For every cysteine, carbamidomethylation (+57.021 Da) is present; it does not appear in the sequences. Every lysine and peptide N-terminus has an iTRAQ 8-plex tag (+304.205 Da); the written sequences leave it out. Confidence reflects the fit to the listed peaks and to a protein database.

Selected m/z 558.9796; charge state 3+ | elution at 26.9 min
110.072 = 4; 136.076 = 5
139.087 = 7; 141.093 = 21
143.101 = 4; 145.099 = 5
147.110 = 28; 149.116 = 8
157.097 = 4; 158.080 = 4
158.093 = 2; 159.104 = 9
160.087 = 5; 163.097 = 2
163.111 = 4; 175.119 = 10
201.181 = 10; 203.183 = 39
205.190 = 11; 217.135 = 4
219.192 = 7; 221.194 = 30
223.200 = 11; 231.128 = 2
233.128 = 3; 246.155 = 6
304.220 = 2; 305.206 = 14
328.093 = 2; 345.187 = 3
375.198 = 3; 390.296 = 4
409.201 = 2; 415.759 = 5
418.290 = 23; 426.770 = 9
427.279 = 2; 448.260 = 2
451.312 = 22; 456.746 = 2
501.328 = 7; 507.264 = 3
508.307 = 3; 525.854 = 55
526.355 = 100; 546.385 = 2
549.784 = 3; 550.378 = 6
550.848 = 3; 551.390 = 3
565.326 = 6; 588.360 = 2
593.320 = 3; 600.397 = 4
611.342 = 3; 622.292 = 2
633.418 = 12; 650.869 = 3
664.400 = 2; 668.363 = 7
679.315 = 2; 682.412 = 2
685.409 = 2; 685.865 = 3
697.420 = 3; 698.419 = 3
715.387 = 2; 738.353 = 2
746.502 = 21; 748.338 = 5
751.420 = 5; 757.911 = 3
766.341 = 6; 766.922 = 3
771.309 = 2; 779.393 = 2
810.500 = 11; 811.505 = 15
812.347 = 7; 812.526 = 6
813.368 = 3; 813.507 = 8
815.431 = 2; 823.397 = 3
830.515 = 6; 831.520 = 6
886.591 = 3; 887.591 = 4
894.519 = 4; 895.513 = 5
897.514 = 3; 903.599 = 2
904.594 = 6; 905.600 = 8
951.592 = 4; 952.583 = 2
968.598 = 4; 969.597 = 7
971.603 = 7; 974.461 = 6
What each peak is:
immonium Y	136.076
y1-17	158.093
y1	175.119
y2	246.155
y3	375.198
b2^2	426.770
b3^2	508.307
b6^2	650.869
b7^2	715.387
y7	823.397
Hits:
- KDYLGDEAR, 0.35

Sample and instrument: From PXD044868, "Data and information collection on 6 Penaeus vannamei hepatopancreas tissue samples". The material is from Penaeus vannamei. Experimental condition: material: hepatopancreas; treatment: white spot syndrome virus infection; time: 12 h post infection. Protease used: trypsin. Instrument = Q Exactive HF.